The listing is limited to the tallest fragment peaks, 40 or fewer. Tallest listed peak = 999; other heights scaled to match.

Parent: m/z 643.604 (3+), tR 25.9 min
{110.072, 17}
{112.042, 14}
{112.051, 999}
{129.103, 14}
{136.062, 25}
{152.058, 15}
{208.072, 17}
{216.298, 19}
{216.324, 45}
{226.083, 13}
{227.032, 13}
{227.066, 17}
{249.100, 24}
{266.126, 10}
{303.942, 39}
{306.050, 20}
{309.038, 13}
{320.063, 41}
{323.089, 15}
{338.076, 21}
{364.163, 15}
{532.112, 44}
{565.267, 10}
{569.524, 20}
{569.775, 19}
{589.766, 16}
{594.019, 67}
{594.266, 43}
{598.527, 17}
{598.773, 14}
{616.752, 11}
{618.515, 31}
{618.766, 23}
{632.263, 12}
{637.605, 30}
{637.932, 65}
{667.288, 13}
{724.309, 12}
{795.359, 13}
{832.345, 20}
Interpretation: QHNTDTGGADHAC(cam)SIC(cam)GK (good)
Bonds covered: 6 of 17; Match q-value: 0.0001; From protein: Ras-responsive element-binding protein 1 (Rreb1, Q3UH06); Protein positions: 87-104; Measured neutral mass: 1927.790 Da
Annotation:
364.163: y3 +C(cam)GK
724.309: y6 +C(cam)SI
795.359: y7 +A
616.752: y12++
667.288: y13++ +T
832.345: y16++ +NTD
266.126: b2 +QH
129.103: y1-H2O
249.100: b2-NH3
637.605: p-H2O+++
637.932: p-NH3+++
110.072: H immonium

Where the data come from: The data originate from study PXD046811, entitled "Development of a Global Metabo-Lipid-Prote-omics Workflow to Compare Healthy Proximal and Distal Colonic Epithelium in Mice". Derived from Mus musculus. Sample conditions: genotype: wild type; health: healthy. Proteins were cut into peptides with trypsin. How were the spectra acquired? On Q Exactive HF-X, using HCD.